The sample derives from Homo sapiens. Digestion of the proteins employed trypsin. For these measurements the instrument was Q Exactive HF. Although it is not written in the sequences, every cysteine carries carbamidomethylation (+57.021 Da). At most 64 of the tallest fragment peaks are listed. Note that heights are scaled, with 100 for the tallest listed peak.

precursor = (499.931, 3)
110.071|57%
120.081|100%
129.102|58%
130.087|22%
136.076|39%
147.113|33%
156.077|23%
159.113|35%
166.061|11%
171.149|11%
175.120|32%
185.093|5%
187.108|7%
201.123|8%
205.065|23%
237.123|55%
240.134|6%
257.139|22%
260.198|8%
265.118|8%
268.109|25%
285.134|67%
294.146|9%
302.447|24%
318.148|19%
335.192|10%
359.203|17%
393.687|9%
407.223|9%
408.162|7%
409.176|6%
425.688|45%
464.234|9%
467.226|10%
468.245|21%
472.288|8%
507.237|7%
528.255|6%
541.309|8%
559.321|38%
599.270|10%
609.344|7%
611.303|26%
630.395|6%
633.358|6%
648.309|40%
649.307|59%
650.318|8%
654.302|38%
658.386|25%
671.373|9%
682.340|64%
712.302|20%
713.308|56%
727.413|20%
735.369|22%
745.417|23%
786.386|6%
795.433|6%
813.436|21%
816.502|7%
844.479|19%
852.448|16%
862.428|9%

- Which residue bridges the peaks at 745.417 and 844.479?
  The distance between the peaks is 99.062, which fits the residue mass of valine (V), 99.068.

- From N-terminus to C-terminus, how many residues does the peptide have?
  Residue count: 13.

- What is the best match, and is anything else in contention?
  RTLTSVSVFVDHH
Certainty: almost certain, 99%
Competing matches: none

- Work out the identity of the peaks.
  * 156.077 = y1
* 408.162 = y3
* 507.237 = y4
* 654.302 = y5
* 472.288 = b4
* 559.321 = b5
* 658.386 = b6
* 745.417 = b7
* 844.479 = b8
* 735.369 = y6-H2O
* 541.309 = b5-H2O
* 727.413 = b7-H2O
* 630.395 = a6
* 110.071 = immonium H
* 120.081 = immonium F

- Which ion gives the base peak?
  At m/z 120.081 the ion is immonium F, which denotes the immonium ion of phenylalanine.